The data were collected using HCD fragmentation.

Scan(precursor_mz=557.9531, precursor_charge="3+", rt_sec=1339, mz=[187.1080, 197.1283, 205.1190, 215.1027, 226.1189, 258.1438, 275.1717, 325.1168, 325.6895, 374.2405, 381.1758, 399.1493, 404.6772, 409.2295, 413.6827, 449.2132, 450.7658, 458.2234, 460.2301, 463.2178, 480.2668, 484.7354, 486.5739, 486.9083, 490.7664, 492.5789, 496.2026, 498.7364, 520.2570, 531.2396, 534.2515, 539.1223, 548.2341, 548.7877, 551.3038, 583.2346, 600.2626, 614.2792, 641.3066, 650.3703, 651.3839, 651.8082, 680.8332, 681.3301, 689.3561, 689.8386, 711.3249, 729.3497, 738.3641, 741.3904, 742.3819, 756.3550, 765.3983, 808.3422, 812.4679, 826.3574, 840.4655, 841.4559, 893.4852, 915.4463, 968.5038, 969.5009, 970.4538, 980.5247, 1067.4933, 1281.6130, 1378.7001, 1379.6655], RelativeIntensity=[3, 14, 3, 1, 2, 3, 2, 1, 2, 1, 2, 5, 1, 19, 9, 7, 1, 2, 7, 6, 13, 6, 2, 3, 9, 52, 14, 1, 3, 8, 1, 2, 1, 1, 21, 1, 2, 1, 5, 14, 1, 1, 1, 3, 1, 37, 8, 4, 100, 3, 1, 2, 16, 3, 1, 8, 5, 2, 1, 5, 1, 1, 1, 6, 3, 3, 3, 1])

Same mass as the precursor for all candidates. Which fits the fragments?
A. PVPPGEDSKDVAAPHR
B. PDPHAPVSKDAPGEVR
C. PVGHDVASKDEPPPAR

Result: A, PVPPGEDSKDVAAPHR.

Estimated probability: 99%
Fragment annotation:
| m/z | ion |
|---|---|
| 409.23 | y3 |
| 205.12 | y3++ |
| 480.27 | y4 |
| 551.30 | y5 |
| 650.37 | y6 |
| 325.69 | y6++ |
| 765.40 | y7 |
| 893.49 | y8 |
| 980.52 | y9 |
| 490.77 | y9++ |
| 1281.61 | y12 |
| 641.31 | y12++ |
| 689.84 | y13++ |
| 460.23 | y13+++ |
| 738.36 | y14++ |
| 492.58 | y14+++ |
| 197.13 | b2 |
| 680.83 | b14++ |
| 681.33 | y13-NH3++ |
| 187.11 | internal DV-CO |
| 215.10 | internal DV |
| 381.18 | internal PPGE |
| 399.15 | internal PGED |
| 496.20 | internal PPGED |
| 583.23 | internal PPGEDS |
| 614.28 | internal PGEDSK |